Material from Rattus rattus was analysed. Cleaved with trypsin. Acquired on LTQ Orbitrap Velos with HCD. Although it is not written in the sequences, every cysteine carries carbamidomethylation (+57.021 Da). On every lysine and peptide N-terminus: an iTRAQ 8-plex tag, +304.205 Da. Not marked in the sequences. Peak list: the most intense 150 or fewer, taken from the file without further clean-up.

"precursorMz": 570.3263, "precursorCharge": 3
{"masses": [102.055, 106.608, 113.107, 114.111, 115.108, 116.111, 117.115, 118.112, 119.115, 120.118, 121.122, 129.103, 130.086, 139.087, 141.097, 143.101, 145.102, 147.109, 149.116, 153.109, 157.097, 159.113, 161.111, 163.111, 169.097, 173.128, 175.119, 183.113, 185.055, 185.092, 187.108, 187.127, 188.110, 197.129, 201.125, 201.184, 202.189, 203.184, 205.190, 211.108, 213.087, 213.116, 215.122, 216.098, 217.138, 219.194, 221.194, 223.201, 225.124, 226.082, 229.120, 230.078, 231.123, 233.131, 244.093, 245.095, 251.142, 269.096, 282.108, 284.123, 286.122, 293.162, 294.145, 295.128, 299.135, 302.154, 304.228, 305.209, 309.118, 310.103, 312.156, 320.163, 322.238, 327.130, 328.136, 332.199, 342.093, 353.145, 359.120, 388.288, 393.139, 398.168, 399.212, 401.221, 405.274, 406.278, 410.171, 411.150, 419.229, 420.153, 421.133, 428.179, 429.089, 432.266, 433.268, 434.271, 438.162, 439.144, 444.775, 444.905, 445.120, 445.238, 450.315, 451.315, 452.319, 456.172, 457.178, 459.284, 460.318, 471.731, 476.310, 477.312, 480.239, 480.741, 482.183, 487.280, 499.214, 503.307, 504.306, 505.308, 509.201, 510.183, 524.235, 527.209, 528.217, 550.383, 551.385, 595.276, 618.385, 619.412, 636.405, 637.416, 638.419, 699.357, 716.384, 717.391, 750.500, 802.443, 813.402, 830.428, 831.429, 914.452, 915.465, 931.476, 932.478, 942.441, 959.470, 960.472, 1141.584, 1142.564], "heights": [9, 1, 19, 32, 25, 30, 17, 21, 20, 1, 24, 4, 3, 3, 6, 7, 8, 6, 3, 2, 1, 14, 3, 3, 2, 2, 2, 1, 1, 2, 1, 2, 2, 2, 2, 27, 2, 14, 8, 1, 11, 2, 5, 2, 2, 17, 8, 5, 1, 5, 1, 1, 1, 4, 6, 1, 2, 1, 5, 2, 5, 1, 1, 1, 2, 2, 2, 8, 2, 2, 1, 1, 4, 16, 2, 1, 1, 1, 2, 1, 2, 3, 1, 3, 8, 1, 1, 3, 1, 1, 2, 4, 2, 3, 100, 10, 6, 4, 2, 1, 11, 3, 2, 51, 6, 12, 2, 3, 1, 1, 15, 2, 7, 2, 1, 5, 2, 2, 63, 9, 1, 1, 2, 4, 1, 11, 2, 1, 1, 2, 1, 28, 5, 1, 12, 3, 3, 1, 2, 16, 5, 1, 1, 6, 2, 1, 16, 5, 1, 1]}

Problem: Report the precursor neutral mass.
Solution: Neutral mass: 1707.957 Da; formula: (m/z − 1.00728) × 3.

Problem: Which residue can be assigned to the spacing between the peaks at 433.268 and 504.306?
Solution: It works out to 71.038, which fits alanine (A) (residue mass 71.037).

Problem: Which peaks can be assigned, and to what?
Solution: 433.268: b1, 504.306: b2, 451.315: y1, 114.111: reporter, 116.111: reporter, 637.416: y3, 115.108: reporter, 121.122: reporter, 118.112: reporter, 119.115: reporter, 113.107: reporter, 117.115: reporter, 830.428: b5, 959.470: b6, 327.130: internal PDN, 476.310: a2, 159.113: internal SV-CO, 716.384: b4, 456.172: internal PDNE, 213.087: internal PD, 550.383: y2, 434.271: b1 13C, 505.308: b2 13C, 102.055: immonium E, 305.209: cleaved tag, 405.274: a1, 931.476: a6, 452.319: y1 13C, 244.093: internal NE, 960.472: b6 13C, 638.419: y3 13C, 226.082: internal NE-H2O, 487.280: b2-NH3, 831.429: b5 13C, 750.500: y4, 398.168: internal APDN, 717.391: b4 13C, 185.092: internal PD-CO, 932.478: a6 13C, 359.120: internal DNE, 201.125: internal IS, 457.178: internal PDNE 13C, 169.097: internal AP, 551.385: y2 13C, 328.136: internal PDN 13C, 216.098: internal NE-CO, 284.123: internal APD, 477.312: a2 13C, 619.412: y3-H2O, 173.128: internal IS-CO, 813.402: b5-NH3, 187.108: internal SV, 1141.584: b8-H2O, 802.443: a5, 942.441: b6-NH3, 183.113: internal IS-H2O, 230.078: internal DN, 699.357: b4-NH3, 120.118: reporter, 406.278: a1 13C, 245.095: internal NE 13C, 1142.564: b8-NH3

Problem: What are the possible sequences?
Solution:
1. QAPDNEISVK, 99%

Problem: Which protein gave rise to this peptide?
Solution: Cell growth-regulating nucleolar protein (Lyar, Q6AYK5, Rattus norvegicus), residues 328 to 337.

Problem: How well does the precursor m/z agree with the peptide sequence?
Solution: Computed m/z 570.3278, giving -2.7 ppm error.